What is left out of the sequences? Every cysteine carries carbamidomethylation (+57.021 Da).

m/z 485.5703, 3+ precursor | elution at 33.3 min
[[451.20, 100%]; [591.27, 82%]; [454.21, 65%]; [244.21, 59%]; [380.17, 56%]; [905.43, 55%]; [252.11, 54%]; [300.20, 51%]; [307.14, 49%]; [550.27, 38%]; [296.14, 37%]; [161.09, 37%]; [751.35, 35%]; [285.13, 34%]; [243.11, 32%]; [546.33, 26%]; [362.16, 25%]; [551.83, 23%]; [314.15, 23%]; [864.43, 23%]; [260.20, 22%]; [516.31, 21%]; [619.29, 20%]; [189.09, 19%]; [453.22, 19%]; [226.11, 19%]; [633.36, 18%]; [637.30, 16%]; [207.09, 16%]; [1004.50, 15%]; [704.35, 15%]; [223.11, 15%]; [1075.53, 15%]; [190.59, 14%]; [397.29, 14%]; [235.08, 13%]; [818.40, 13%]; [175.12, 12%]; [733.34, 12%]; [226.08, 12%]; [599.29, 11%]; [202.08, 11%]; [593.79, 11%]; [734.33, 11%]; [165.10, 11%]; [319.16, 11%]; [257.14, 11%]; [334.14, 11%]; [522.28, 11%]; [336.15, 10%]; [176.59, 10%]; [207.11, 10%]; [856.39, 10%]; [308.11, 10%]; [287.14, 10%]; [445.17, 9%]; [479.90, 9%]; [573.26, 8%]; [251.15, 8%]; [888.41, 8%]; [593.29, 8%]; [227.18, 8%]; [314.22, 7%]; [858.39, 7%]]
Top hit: HNQAVSNIHFCK
Conf.: near certain
Mods: only the fixed ones
Molecular formula: C62H95N21O18S
Explained intensity: 69%
Backbone bonds with an ion: 9 of 11
Observed mass: 1453.689 Da
Order taken from the database: H1-N2, C11-K12
Annotation:
ion	m/z
y2	307.14
y3	454.21
y4	591.27
y4^2	296.14
y5	704.35
y6	818.40
y7	905.43
y7^2	453.22
y8	1004.50
y9	1075.53
b2	252.11
b3	380.17
b3^2	190.59
b4	451.20
b4^2	226.11
b5	550.27
b6	637.30
b6^2	319.16
b7	751.35
b8	864.43
y4-H2O	573.26
y7-NH3	888.41
y10-H2O^2	593.29
y10-NH3^2	593.79
b2-NH3	235.08
b3-H2O	362.16
b6-H2O	619.29
b7-H2O	733.34
b7-NH3	734.33
a5	522.28
parent-NH3^3	479.90
internal SN	202.08
internal NQ	243.11
internal IH	251.15
internal HF-CO	257.14
internal HF	285.13
internal FC	308.11
internal NQA	314.15
internal HFC	445.17

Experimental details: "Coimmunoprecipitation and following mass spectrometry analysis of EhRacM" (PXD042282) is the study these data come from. Taxon: Entamoeba histolytica HM-1:IMSS. Sample conditions: strain: HM-1:IMSS; material: trophozoites; genotype: HA-EhRacM overexpression; treatment: DSP crosslinking; medium: BIS medium; extract: anti-HA co-immunoprecipitation eluate. Protease for the digest: trypsin. Spectra were acquired on Orbitrap Fusion Lumos.